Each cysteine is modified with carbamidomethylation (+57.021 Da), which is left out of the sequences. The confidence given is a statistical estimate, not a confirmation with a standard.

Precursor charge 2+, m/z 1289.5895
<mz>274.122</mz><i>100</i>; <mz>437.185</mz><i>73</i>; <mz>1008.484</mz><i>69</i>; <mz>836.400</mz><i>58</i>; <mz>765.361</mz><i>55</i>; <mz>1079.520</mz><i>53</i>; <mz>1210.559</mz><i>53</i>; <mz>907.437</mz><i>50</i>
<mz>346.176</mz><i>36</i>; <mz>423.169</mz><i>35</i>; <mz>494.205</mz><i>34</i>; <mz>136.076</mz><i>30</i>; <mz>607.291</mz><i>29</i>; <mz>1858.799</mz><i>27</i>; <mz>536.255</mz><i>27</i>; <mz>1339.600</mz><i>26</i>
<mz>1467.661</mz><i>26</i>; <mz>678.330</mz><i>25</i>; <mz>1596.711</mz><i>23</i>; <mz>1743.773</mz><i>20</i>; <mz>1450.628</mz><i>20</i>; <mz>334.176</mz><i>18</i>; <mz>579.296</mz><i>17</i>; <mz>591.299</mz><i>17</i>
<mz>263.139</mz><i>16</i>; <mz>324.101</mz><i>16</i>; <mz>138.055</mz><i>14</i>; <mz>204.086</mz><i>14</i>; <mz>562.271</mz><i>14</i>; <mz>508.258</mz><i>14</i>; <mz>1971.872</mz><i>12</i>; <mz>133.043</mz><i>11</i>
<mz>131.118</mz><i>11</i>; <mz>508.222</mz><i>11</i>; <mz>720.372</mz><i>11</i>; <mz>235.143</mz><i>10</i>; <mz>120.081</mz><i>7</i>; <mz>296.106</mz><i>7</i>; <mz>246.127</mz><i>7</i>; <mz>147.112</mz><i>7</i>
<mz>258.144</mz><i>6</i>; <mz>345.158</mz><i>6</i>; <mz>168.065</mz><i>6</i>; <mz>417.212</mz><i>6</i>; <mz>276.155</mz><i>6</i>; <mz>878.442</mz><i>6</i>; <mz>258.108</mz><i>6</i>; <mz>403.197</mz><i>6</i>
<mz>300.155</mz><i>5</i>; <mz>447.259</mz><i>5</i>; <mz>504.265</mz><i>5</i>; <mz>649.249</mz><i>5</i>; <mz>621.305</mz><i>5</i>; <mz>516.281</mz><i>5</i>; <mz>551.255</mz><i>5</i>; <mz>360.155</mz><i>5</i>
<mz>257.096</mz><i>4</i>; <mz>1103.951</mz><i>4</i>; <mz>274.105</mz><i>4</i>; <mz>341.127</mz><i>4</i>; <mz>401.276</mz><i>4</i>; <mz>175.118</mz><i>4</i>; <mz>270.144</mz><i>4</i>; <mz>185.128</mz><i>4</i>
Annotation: 120.081 (imm(F)); 133.043 (imm(C(cam))); 136.076 (imm(Y)); 147.112 (y1); 185.128 (int(AL)); 235.143 (int(YV-CO)); 246.127 (a2); 258.108 (int(EQ)); 258.144 (y2-H2O); 263.139 (int(YV)); 274.122 (b2); 276.155 (y2); 296.106 (int(CY-CO)); 300.155 (int(ALD)); 324.101 (int(CY)); 334.176 (int(YVA)); 423.169 (int(CYV)); 437.185 (b3); 447.259 (int(YVAL)); 494.205 (int(CYVA)); 504.265 (y4); 508.258 (a4); 536.255 (b4); 579.296 (a5); 591.299 (y5); 607.291 (b5); 678.330 (y6); 720.372 (b6); 765.361 (y7); 836.400 (y8); 907.437 (y9); 1008.484 (y10); 1079.520 (y11); 1210.559 (y12); 1339.600 (y13); 1450.628 (y14-NH3); 1467.661 (y14); 1596.711 (y15); 1743.773 (y16); 1858.799 (y17); 1971.872 (y18)
First choice: LCYVALDFEQEMATAASSSS[+27.9949]LEK, probable
Modified residues: formylation on S20
Molecular formula: C110H172N26O41S2
Error: +1.2 ppm
Cleavages seen: 20 of 22
Residues whose order the peaks leave open: L1-C2, S20-L21

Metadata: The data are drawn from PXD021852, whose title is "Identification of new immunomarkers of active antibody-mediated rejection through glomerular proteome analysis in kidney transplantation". Source species: Homo sapiens. Recorded for this sample: material: laser-microdissected glomeruli from FFPE kidney allograft biopsy. The protein sample was treated with trypsin for digestion. Instrument | Orbitrap Fusion Lumos.